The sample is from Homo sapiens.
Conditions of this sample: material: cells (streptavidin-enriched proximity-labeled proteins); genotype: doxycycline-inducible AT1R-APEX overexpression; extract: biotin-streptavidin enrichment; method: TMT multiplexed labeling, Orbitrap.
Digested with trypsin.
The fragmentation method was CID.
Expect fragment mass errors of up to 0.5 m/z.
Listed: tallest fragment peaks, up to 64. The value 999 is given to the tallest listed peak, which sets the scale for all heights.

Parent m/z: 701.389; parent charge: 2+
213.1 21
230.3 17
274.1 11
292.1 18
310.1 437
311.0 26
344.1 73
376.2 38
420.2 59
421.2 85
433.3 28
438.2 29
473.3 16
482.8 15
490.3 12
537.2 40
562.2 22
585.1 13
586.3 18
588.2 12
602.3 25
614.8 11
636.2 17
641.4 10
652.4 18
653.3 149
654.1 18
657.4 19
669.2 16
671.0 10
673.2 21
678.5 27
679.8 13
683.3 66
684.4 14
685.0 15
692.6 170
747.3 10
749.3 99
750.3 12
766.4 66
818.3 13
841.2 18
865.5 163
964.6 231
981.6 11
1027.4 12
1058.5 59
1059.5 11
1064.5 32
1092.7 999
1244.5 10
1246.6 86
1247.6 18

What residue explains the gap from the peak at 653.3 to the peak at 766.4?
Subtraction gives 113.1, which matches the residue mass of leucine or isoleucine (L/I) (113.1).

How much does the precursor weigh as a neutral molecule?
By the relation M = (m/z − 1.00728) × 2, M is 1400.763 Da.

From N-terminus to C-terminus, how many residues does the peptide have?
Residue count: 11.

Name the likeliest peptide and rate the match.
[TMT6plex]-NPPDIVVQPGH
Assignment confidence: 99%

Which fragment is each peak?
m/z 213.1: y2
m/z 310.1: y3
m/z 344.1: b1
m/z 420.2: y4-H2O
m/z 421.2: y4-NH3
m/z 438.2: y4
m/z 537.2: y5
m/z 653.3: b4
m/z 654.1: b4 iso1
m/z 692.6: p-H2O(2+)
m/z 749.3: y7 or b5-NH3
m/z 766.4: b5
m/z 865.5: b6
m/z 964.6: b7
m/z 1058.5: y10
m/z 1059.5: y10 iso1
m/z 1064.5: a8
m/z 1092.7: b8
m/z 1246.6: b10
m/z 1247.6: b10 iso1

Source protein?
Myelin protein zero-like protein 1 (MPZL1, O95297), residues 139 to 149.

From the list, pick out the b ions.
b1, b4, b5, b6, b7, b8 and b10.